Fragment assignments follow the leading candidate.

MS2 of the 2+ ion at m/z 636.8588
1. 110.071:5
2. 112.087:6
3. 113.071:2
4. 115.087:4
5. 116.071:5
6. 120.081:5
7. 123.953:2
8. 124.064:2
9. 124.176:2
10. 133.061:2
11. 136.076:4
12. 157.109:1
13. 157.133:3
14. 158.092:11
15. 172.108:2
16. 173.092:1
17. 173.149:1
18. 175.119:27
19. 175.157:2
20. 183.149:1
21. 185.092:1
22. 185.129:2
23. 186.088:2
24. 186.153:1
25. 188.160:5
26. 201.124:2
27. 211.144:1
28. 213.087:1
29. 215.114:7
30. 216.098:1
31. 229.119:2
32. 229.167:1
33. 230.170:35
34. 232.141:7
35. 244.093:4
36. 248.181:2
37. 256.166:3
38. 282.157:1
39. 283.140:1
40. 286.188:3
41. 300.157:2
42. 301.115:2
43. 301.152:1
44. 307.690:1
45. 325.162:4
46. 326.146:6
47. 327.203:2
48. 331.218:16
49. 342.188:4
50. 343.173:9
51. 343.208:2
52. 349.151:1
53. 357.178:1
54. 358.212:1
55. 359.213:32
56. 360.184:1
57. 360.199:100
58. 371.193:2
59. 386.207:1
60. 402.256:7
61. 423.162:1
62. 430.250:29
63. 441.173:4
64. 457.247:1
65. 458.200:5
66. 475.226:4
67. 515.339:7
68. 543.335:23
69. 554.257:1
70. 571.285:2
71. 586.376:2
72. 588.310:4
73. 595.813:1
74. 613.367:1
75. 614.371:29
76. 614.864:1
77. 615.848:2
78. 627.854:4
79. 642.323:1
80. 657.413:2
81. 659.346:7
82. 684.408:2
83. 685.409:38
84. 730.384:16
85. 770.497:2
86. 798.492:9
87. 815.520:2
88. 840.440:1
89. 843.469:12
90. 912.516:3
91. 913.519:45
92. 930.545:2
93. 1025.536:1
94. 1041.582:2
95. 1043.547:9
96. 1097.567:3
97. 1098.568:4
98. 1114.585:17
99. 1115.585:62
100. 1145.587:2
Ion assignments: {"112.087": "R-NH3 immonium", "157.109": "y_1-H2O", "157.133": "int. AI-CO", "158.092": "y_1-NH3", "175.119": "y_1", "185.129": "int. AI", "186.088": "int. QG", "201.124": "int. LD-CO", "215.114": "y_2-NH3", "216.098": "int. DQ-CO", "229.119": "int. LD", "230.170": "intact tag", "232.141": "y_2", "244.093": "int. DQ", "256.166": "int. AIA", "300.157": "int. ALD", "301.115": "int. DQG", "327.203": "int. AIAA", "331.218": "a_1", "342.188": "y_3-H2O", "343.173": "y_3-NH3", "357.178": "int. LDQ", "359.213": "b_1", "360.199": "y_3", "371.193": "int. AALD", "402.256": "a_2", "430.250": "b_2", "458.200": "y_4-NH3", "475.226": "y_4", "515.339": "a_3", "543.335": "b_3", "571.285": "y_5-NH3", "586.376": "a_4", "588.310": "y_5", "614.371": "b_4", "627.854": "precursor-H2O²⁺", "642.323": "y_6-NH3", "657.413": "a_5", "659.346": "y_6", "685.409": "b_5", "730.384": "y_7", "770.497": "a_6", "798.492": "b_6", "843.469": "y_8", "913.519": "b_7", "1041.582": "b_8"}
Leading candidate: (tmt)-EAIAALDQGR (near certain, 99%)
Chemical formula: C51[13C]4H94N15[15N]O18 | Monoisotopic mass: 1271.7037 Da | Backbone bonds with an ion: 9 of 9 | Measured neutral mass: 1271.703 Da | Order not shown by the fragments: none

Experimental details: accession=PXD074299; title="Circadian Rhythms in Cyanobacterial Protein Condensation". The specimen is from Synechococcus elongatus PCC 7942 = FACHB-805. Conditions of this sample: strain: PCC 7942; time: dawn; extract: insoluble pellet fraction. The digestion used trypsin. Tandem mass spectra were obtained on Orbitrap Fusion Lumos by means of HCD fragmentation.